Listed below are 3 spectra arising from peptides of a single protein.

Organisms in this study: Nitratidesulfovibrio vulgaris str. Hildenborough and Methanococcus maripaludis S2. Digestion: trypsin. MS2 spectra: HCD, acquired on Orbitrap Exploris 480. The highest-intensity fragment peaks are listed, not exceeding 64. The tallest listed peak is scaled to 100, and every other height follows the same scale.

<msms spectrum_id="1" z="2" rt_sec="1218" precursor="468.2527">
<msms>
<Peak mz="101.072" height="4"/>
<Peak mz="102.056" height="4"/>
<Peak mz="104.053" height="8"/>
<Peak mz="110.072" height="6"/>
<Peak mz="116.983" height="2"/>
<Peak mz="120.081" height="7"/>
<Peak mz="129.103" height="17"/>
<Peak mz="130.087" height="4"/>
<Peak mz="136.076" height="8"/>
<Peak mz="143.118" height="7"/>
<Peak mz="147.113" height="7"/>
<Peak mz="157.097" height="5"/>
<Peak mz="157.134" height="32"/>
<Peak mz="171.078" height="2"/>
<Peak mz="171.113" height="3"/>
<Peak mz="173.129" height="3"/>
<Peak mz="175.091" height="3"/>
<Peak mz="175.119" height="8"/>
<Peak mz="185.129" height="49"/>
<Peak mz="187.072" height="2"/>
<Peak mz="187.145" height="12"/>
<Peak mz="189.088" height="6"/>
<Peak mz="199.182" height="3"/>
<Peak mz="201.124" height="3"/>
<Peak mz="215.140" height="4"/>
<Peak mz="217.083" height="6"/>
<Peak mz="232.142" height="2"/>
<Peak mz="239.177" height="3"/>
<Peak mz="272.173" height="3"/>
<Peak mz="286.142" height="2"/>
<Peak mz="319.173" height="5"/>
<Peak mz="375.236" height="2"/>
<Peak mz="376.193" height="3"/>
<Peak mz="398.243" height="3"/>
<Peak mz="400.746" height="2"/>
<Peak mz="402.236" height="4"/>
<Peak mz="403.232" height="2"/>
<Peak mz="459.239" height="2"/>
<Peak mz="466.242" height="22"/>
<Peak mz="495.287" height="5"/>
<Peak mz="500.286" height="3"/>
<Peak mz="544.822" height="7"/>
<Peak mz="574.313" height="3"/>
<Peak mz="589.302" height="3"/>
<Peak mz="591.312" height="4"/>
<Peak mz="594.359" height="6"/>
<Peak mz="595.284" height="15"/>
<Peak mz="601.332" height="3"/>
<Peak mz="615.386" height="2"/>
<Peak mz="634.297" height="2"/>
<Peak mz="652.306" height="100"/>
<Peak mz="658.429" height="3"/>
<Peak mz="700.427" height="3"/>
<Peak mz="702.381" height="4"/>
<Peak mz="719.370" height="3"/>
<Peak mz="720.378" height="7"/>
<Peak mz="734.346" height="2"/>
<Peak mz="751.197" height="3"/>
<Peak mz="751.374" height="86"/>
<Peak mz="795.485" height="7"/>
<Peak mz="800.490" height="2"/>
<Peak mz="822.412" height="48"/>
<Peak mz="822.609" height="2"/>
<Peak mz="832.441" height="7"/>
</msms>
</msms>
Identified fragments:
175.119: y1 +R
232.142: y2 +G
319.173: y3 +S
466.242: y4 +F
595.284: y5 +E
652.306: y6 +G
751.374: y7 +V
376.193: y7++
822.412: y8 +A
185.129: b2 +IA
634.297: y6-H2O
734.346: y7-NH3
157.134: a2
129.103: VG-CO internal
143.118: AV-CO internal
157.097: VG internal
171.113: AV internal
187.072: GE internal
286.142: VGE internal
102.056: imm(E)
120.081: imm(F)
Possible peptides: {"IAVGEFSGR": 0.99}

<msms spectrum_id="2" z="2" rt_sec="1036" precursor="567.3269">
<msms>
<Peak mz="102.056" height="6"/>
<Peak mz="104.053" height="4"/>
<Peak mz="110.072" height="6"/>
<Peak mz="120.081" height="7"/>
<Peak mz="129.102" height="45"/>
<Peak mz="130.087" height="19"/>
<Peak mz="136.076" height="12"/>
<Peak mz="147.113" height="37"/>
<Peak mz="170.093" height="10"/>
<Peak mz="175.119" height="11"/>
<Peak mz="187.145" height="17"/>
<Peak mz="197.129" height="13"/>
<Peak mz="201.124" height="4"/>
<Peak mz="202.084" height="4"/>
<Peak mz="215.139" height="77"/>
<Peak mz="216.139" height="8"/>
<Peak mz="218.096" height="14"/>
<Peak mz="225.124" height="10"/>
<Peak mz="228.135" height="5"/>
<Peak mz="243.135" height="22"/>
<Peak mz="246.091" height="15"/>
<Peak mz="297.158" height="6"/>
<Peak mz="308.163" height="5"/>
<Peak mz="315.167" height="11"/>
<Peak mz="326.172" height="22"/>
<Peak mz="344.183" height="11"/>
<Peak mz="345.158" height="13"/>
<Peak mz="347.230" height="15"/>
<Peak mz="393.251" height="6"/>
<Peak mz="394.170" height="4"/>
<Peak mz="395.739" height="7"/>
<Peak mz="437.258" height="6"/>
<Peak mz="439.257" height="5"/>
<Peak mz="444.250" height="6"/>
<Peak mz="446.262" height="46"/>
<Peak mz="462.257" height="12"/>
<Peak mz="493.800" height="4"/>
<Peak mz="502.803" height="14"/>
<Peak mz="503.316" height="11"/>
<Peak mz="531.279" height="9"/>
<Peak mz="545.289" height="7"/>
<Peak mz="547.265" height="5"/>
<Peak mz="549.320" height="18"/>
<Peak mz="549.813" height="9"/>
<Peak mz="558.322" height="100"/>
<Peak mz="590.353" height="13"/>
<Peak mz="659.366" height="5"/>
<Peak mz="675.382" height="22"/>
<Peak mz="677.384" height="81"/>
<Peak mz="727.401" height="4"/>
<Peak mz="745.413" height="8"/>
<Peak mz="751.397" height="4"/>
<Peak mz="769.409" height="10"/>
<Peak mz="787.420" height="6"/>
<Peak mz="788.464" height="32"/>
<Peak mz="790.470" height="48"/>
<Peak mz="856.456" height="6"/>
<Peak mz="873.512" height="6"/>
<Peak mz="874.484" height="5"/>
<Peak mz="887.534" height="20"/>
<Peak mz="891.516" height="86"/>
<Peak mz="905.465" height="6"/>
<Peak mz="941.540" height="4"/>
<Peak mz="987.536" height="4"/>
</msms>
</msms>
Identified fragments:
147.113: y1 +K
347.230: y3 +SL
462.257: y4 +D
590.353: y5 +K
677.384: y6 +S
790.470: y7 +L
395.739: y7++
891.516: y8 +T
446.262: y8++
502.803: y9++ +L
243.135: b2 +EL
344.183: b3 +T
787.420: b7
987.536: b9 +SL
129.102: y1-H2O
130.087: y1-NH3
444.250: y4-H2O
873.512: y8-H2O
874.484: y8-NH3
437.258: y8-H2O++
493.800: y9-H2O++
225.124: b2-H2O
326.172: b3-H2O
439.257: b4-H2O
769.409: b7-H2O
102.056: a1
215.139: a2
558.322: parent-H2O++
201.124: LS internal
Possible peptides: {"ELTLSKDSLK": 0.99}

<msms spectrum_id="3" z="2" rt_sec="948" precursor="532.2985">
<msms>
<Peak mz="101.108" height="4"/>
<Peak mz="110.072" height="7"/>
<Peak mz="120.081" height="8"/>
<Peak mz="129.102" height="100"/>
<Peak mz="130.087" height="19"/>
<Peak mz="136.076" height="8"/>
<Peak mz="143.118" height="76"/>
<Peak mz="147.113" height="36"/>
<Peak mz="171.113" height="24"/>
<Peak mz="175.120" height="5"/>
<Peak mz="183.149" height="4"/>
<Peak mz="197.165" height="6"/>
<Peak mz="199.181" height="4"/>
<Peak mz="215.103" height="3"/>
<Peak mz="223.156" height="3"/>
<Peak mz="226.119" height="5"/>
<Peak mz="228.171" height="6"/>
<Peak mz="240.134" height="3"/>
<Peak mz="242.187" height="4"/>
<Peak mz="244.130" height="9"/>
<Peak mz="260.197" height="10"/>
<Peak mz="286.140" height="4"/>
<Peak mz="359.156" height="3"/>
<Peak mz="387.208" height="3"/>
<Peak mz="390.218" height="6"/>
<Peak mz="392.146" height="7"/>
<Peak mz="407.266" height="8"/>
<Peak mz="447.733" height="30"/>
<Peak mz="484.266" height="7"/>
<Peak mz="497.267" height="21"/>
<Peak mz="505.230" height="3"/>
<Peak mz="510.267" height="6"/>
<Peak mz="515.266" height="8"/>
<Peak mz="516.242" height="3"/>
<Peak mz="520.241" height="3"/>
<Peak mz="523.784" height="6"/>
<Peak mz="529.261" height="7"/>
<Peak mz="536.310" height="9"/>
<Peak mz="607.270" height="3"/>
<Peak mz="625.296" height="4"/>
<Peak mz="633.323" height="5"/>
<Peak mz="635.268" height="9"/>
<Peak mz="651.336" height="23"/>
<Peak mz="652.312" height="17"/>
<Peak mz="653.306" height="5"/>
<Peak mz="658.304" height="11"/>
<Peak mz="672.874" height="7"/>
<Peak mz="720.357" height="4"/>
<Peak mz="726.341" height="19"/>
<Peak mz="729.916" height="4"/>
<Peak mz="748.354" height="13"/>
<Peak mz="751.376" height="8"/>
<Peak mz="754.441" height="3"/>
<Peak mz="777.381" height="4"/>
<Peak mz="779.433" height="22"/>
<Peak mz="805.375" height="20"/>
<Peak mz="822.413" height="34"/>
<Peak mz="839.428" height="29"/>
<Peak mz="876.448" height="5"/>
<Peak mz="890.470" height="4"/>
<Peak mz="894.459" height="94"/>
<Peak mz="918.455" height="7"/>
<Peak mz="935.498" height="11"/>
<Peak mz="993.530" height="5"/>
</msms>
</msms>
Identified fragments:
175.120: y1 +R
652.312: y6
751.376: y7 +V
822.413: y8 +A
935.498: y9 +I
242.187: b2 +KI
101.108: a1
523.784: parent-NH3++
120.081: imm(F)
Possible peptides: {"KIAVGEFSGR": 0.90, "AVDKNEFLK": 0.05}
The fragments do not clearly separate these candidates.

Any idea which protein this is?
Uncharacterized protein (MMP0113, Q6M105, Methanococcus maripaludis).

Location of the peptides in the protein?
ELTLSKDSLK (11-20), KIAVGEFSGR (31-40), IAVGEFSGR (32-40).

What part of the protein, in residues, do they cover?
The covered part amounts to 20 of 269 residues (7%).